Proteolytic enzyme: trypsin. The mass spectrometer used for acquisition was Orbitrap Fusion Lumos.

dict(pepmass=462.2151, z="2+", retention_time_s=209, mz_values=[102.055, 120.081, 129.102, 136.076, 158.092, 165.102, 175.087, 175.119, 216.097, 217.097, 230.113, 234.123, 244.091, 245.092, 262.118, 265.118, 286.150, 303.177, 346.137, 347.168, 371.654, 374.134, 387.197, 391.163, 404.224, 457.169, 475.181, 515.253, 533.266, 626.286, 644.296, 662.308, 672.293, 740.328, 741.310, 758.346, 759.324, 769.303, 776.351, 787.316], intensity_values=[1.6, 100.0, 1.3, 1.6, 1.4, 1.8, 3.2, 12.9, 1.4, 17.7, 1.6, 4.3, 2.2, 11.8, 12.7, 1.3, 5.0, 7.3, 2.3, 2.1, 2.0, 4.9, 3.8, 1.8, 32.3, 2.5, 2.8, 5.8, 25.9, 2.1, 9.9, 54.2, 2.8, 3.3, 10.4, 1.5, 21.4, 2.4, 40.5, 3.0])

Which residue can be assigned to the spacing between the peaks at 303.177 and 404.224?
Subtraction gives 101.047, which matches the residue mass of threonine (T) (101.048).

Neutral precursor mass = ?
922.416 Da, i.e. (m/z − 1.00728) × 2.

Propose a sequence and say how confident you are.
FNEETQR
Est. probability: 0.99
Next best: none

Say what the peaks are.
immonium E at 102.06 | immonium F at 120.08 | y(1)-NH3 at 158.09 | y(1) at 175.12 | int NE-CO at 216.10 | int TQ at 230.11 | a(2) at 234.12 | int NE at 244.09 | b(2)-NH3 at 245.09 | b(2) at 262.12 | y(2)-NH3 at 286.15 | y(2) at 303.18 | b(3)-NH3 at 374.13 | y(3)-NH3 at 387.20 | b(3) at 391.16 | y(3) at 404.22 | y(4)-H2O at 515.25 | y(4) at 533.27 | y(5)-H2O at 644.30 | y(5) at 662.31 | y(6)-H2O at 758.35 | y(6)-NH3 at 759.32 | y(6) at 776.35

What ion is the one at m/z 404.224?
That's y(3) at m/z 404.224, in other words the last 3 residues (TQR), charge 1+.

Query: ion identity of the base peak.
Peak m/z 120.081 -> immonium F: the immonium ion of phenylalanine.